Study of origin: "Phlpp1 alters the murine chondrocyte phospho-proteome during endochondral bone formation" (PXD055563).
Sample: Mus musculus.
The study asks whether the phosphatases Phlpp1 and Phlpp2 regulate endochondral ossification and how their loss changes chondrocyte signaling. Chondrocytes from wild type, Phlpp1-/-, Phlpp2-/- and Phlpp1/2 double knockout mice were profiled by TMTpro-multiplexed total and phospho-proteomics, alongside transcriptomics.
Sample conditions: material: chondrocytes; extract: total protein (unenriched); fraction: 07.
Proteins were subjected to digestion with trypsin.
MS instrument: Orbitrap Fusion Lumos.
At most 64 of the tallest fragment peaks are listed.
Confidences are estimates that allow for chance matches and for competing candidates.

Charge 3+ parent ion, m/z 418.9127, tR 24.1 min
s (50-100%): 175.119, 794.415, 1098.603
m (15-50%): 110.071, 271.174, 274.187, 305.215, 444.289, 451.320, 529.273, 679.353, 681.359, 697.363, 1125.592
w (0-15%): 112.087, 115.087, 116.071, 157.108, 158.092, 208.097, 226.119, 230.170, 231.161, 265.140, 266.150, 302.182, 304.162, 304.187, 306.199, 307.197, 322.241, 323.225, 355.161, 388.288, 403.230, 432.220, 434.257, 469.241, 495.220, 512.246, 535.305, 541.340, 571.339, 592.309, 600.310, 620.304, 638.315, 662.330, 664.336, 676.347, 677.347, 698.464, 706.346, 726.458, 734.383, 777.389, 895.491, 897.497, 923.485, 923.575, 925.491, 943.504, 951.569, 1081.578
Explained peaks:
112.09  immonium R-NH3
157.11  y1-H2O+
158.09  y1-NH3+
175.12  y1+
226.12  internal PQ
231.16  b1++
265.14  y4++
266.15  internal PPA
271.17  b2-NH3++
304.16  y2+
305.22  tag ion
355.16  internal PQE
432.22  y3+
512.25  y4-NH3+
529.27  y4+
541.34  b2-NH3+
600.31  y5+
620.30  internal PPAPQE
679.35  y6-H2O+
697.36  y6+
698.46  a4+
726.46  b4+
777.39  y7-NH3+
794.42  y7+
923.58  a6+
951.57  b6+
Proposed peptide: (tmtpro)-RPPAPQER [firm]
Mods: a TMTpro tag on the N-terminus
Formula: C48[13C]7H92N16[15N]2O15
Calculated mass: 1253.7165 Da
Mass error: -0.2 ppm
Explained intensity: 53%
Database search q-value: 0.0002
Protein: Coiled-coil and C2 domain-containing protein 1B (Cc2d1b, Q8BRN9)
Observed mass: 1253.716 Da